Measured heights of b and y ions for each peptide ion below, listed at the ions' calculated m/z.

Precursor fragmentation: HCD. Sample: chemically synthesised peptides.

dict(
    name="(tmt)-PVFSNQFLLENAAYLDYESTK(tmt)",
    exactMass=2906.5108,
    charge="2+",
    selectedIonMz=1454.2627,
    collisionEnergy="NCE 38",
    mzs=[426.2914, 856.4614, 564.3555, 376.2757, 902.4933, 573.3598, 1049.5618, 1162.6458, 774.4348, 660.3918, 477.3234, 971.4883, 693.3980, 1084.5724, 1247.6357, 1275.7299, 1318.6729, 1404.7725, 1389.7100, 1503.7528, 1518.8154, 1589.8525, 327.2230],
    intensities=[999, 889, 839, 759, 759, 649, 619, 440, 430, 410, 390, 350, 280, 210, 200, 170, 140, 110, 90, 80, 70, 50, 30],
    label=["b_2", "y_5", "y_3", "y_1", "b_6", "b_3", "b_7", "b_8", "b_5", "b_4", "y_2", "y_6", "y_4", "y_7", "y_8", "b_9", "y_9", "b_10", "y_10", "y_11", "b_11", "b_12", "b_1"]
)

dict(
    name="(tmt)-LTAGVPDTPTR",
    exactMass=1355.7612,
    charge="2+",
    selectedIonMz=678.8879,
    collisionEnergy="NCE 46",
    mzs=[572.3605, 474.2671, 175.1190, 343.2543, 444.3019, 515.3391, 373.2194, 671.4290, 457.2405, 686.3468, 883.5087, 276.1666, 1014.5214, 913.4738, 589.2940, 842.4366, 1182.6567],
    intensities=[999, 859, 669, 480, 330, 300, 270, 270, 120, 80, 70, 40, 40, 30, 20, 20, 10],
    label=["b_4", "y_4", "y_1", "b_1", "b_2", "b_3", "y_3", "b_5", "y_9(2+)", "y_6", "b_7", "y_2", "y_10", "y_9", "y_5", "y_8", "b_10"]
)

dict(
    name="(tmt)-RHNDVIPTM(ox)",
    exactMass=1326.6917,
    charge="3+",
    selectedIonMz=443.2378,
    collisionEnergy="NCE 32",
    mzs=[376.7037, 482.7799, 426.2379, 166.0532, 851.4685, 752.4001, 531.3063, 964.5526, 581.8301, 267.1009, 364.1537, 386.2713, 523.3303],
    intensities=[999, 829, 719, 280, 150, 110, 100, 100, 60, 50, 50, 20, 10],
    label=["b_4(2+)", "b_6(2+)", "b_5(2+)", "y_1", "b_5", "b_4", "b_7(2+)", "b_6", "b_8(2+)", "y_2", "y_3", "b_1", "b_2"]
)

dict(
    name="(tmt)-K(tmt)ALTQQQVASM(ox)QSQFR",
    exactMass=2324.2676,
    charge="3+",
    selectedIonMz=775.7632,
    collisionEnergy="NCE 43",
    mzs=[564.8607, 500.8314, 386.2783, 329.7362, 436.8021, 175.1190, 628.8900, 587.4281, 658.4652, 294.2177, 771.5493, 665.3365, 537.2780, 1000.6555, 450.2459, 872.5970, 322.1874, 678.4242, 1128.7141, 663.3170, 713.9427, 899.4040, 970.4411],
    intensities=[999, 859, 819, 669, 649, 629, 589, 549, 380, 310, 300, 240, 220, 200, 180, 180, 170, 150, 120, 80, 40, 30, 30],
    label=["b_6(2+)", "b_5(2+)", "b_3(2+)", "b_2(2+)", "b_4(2+)", "y_1", "b_7(2+)", "b_1", "b_2", "b_1(2+)", "b_3", "y_5", "y_4", "b_5", "y_3", "b_4", "y_2", "b_8(2+)", "b_6", "y_11(2+)", "b_9(2+)", "y_7", "y_8"]
)

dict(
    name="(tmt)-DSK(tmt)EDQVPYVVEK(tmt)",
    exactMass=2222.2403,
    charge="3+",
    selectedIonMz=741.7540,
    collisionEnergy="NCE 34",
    mzs=[517.2819, 581.3112, 630.8455, 963.5712, 604.3867, 505.3183, 703.4551, 376.2757, 760.9035, 1033.5566, 810.4377, 482.2893, 679.3718, 866.5185, 1161.6152, 1260.6836, 459.7685, 345.1971, 1190.6982, 940.0325, 1062.6396, 859.9719, 924.4932, 395.2472, 531.8235, 1305.7252],
    intensities=[999, 959, 869, 539, 330, 240, 220, 200, 180, 170, 100, 90, 90, 90, 70, 70, 60, 50, 40, 30, 30, 20, 20, 10, 10, 10],
    label=["b_5(2+)", "b_6(2+)", "b_7(2+)", "y_6", "y_3", "y_2", "y_4", "y_1", "b_9(2+)", "b_5", "b_10(2+)", "y_6(2+)", "b_8(2+)", "y_5", "b_6", "b_7", "b_4(2+)", "b_1", "y_8", "y_12(2+)", "y_7", "b_11(2+)", "b_12(2+)", "b_3(2+)", "y_7(2+)", "y_9"]
)

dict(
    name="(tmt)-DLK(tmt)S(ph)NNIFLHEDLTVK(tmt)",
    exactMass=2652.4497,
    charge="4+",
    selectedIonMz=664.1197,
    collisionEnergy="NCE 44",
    mzs=[376.2757, 576.3918, 475.3441, 689.4759, 804.5028, 605.8153, 735.8915, 933.5454, 345.1971, 662.3574, 792.4336, 408.2732, 535.8058, 655.6676, 1070.6044],
    intensities=[999, 759, 589, 390, 380, 320, 310, 280, 210, 210, 150, 130, 100, 100, 60],
    label=["y_1", "y_3", "y_2", "y_4", "y_5", "b_6(2+)", "b_8(2+)", "y_6", "b_1", "b_7(2+)", "b_9(2+)", "b_3(2+)", "y_7(2+)", "b_12(3+)", "y_7"]
)

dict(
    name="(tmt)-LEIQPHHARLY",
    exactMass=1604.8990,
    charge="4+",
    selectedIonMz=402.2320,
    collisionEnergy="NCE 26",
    mzs=[472.2969, 447.2407, 659.3624, 585.3809, 398.7143, 343.2543, 522.3035, 796.4213, 330.1848, 893.4741, 451.2664, 567.8120, 298.4962, 182.0812, 511.2700, 713.4395],
    intensities=[999, 599, 569, 370, 350, 260, 190, 110, 80, 50, 40, 30, 20, 10, 10, 10],
    label=["b_2", "y_7(2+)", "y_5", "b_3", "y_6(2+)", "b_1", "y_4", "y_6", "y_5(2+)", "y_7", "y_3", "y_9(2+)", "y_7(3+)", "y_1", "y_8(2+)", "b_4"]
)

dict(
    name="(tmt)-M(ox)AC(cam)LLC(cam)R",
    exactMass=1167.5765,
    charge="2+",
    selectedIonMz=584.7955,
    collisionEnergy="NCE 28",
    mzs=[175.1190, 792.3855, 721.3574, 834.4415, 608.2734, 561.3177, 448.2427, 335.1496, 377.2056, 994.4722, 361.1778],
    intensities=[999, 889, 629, 250, 240, 200, 160, 150, 120, 70, 30],
    label=["y_1", "y_6", "b_4", "b_5", "b_3", "y_4", "b_2", "y_2", "b_1", "b_6", "y_5(2+)"]
)

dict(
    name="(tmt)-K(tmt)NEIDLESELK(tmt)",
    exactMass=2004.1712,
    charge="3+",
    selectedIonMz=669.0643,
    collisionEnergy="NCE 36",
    mzs=[529.8160, 650.8793, 415.7604, 705.4344, 376.2757, 947.5611, 489.3598, 586.3580, 758.9166, 472.3025, 834.4770, 694.3953, 1062.5880, 618.4024, 815.4586, 1058.6246, 351.2392, 830.5136, 1175.6721, 1300.7513, 294.2177, 587.4281, 943.5977, 1171.7087, 1418.7576, 1516.8259],
    intensities=[999, 320, 300, 240, 180, 170, 160, 160, 150, 120, 120, 90, 90, 70, 50, 50, 30, 30, 30, 30, 20, 10, 10, 10, 10, 10],
    label=["b_5(2+)", "b_7(2+)", "b_3(2+)", "y_4", "y_1", "y_6", "y_2", "b_6(2+)", "b_9(2+)", "b_4(2+)", "y_5", "b_8(2+)", "y_7", "y_3", "b_10(2+)", "b_5", "b_2(2+)", "b_3", "y_8", "b_7", "b_1(2+)", "b_1", "b_4", "b_6", "y_10", "b_9"]
)

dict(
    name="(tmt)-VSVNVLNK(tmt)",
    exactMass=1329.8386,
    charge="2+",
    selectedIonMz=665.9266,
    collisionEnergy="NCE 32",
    mzs=[1002.6145, 329.2386, 603.4027, 816.5141, 728.4504, 490.3187, 629.3820, 416.2707, 376.2757, 515.3391, 841.5345, 702.4711, 915.5825, 955.5774],
    intensities=[999, 889, 649, 599, 549, 539, 529, 450, 430, 360, 340, 250, 230, 200],
    label=["y_7", "b_1", "y_3", "y_5", "b_5", "y_2", "b_4", "b_2", "y_1", "b_3", "b_6", "y_4", "y_6", "b_7"]
)

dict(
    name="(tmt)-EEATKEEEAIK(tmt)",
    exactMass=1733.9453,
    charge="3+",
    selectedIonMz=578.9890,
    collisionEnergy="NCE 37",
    mzs=[376.2757, 489.3598, 560.3969, 660.3402, 559.2925, 459.2425, 488.2554, 689.4395, 788.4351, 818.4821, 523.7638, 359.2128, 947.5247, 538.3135, 623.8036, 917.4777],
    intensities=[999, 430, 390, 360, 260, 220, 220, 210, 200, 170, 130, 90, 90, 40, 40, 40],
    label=["y_1", "y_2", "y_3", "b_4", "b_3", "b_6(2+)", "b_2", "y_4", "b_5", "y_5", "b_7(2+)", "b_1", "y_6", "y_7(2+)", "b_9(2+)", "b_6"]
)

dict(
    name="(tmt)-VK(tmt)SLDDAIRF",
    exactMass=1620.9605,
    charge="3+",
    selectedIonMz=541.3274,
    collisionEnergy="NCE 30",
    mzs=[558.8369, 501.3234, 506.3085, 594.3555, 621.3355, 650.8975, 443.8099, 343.7519, 647.3718, 166.0863, 329.2386, 387.2679, 322.1874, 936.4785, 849.4465],
    intensities=[999, 669, 420, 330, 170, 140, 110, 100, 90, 80, 70, 40, 20, 20, 10],
    label=["b_6(2+)", "b_5(2+)", "y_4", "b_7(2+)", "y_5", "b_8(2+)", "b_4(2+)", "b_2(2+)", "y_9(2+)", "y_1", "b_1", "b_3(2+)", "y_2", "y_8", "y_7"]
)

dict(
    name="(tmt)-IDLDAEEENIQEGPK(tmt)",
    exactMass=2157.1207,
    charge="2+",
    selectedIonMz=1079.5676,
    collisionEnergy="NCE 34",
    mzs=[530.3500, 458.2812, 686.3922, 473.3285, 659.3926, 343.2543, 787.4511, 886.4719, 376.2757, 571.3653, 757.4293, 1144.5571, 1258.6001, 1371.6841, 900.5352, 1014.5781, 1143.6207, 1272.6633, 1472.7430, 1401.7059, 1628.7853],
    intensities=[999, 951, 761, 476, 428, 333, 238, 238, 190, 190, 190, 190, 190, 143, 95, 95, 95, 95, 95, 48, 48],
    label=["y_3", "b_2", "b_4", "y_2", "y_4", "b_1", "y_5", "b_6", "y_1", "b_3", "b_5", "b_8", "b_9", "b_10", "y_6", "y_7", "y_8", "y_9", "y_11", "y_10", "b_12"]
)